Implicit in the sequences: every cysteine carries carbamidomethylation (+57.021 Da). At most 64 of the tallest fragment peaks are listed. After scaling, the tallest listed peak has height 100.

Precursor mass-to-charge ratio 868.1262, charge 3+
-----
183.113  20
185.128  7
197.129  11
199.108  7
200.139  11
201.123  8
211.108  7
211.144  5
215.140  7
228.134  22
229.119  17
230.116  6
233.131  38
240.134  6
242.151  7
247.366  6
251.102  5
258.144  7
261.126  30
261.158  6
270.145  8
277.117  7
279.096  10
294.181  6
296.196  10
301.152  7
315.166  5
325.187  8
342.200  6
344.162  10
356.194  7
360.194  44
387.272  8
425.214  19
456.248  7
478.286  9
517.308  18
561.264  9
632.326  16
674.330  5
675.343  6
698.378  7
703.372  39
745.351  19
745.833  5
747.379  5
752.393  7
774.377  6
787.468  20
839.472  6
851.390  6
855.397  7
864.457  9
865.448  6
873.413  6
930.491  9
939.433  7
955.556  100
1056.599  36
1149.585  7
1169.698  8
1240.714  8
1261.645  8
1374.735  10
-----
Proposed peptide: LNSAVECVPYTQALTPATALDLVR
Match probability: 90%
Elemental formula: C114H188N30O37S
Calculated monoisotopic mass: 2601.3472 Da
Mass error: +3.7 ppm
Bonds covered: 9 of 23
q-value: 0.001
Organism: Homo sapiens
Observed mass: 2601.357 Da
Peak labels: a2 (200.139), b2-NH3 (211.108), b2 (228.134), internal-SAV-H2O (240.134), internal-SAV (258.144), internal-TPA (270.145), internal-TQA (301.152), b3 (315.166), internal-LDL (342.200), internal-VPY (360.194), y3 (387.272), y9++ (478.286), internal-PYTQA (561.264), y7 (787.468), b8-H2O (855.397), b8 (873.413), y9 (955.556), y10 (1056.599), y11 (1169.698), y12 (1240.714)

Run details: The sample was prepared from Homo sapiens. Recorded for this sample: strain: RT-112; material: cultured cells; genotype: empty vector control; health: urothelial carcinoma; medium: DMEM GlutaMAX with 10% fetal calf serum. The digestion used trypsin. Acquisition: HCD on Q Exactive.